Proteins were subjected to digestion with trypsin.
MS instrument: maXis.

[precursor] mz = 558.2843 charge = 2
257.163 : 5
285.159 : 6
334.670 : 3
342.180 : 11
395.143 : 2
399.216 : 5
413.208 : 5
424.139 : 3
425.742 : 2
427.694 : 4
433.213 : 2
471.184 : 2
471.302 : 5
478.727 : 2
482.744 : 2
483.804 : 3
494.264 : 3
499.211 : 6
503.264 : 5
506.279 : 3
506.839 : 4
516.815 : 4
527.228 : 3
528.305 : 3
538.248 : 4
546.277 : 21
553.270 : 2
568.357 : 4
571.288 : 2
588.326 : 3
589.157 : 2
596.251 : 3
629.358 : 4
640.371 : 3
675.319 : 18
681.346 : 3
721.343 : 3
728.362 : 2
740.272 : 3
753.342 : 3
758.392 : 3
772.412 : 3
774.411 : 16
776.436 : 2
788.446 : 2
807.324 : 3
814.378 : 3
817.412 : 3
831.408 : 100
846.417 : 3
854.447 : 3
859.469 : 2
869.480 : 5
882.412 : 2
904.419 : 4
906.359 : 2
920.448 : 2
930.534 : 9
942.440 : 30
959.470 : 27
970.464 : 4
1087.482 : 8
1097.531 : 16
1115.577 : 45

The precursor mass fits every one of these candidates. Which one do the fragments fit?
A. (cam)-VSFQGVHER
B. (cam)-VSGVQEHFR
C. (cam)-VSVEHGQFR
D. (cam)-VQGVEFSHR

D fits best.

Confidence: 85%
Fragment assignments: 257.163: a_2, 285.159: b_2, 342.180: b_3, 399.216: y_3, 546.277: y_4, 553.270: b_5-NH3, 675.319: y_5, 814.378: y_7-NH3, 831.408: y_7, 942.440: y_8-NH3, 959.470: y_8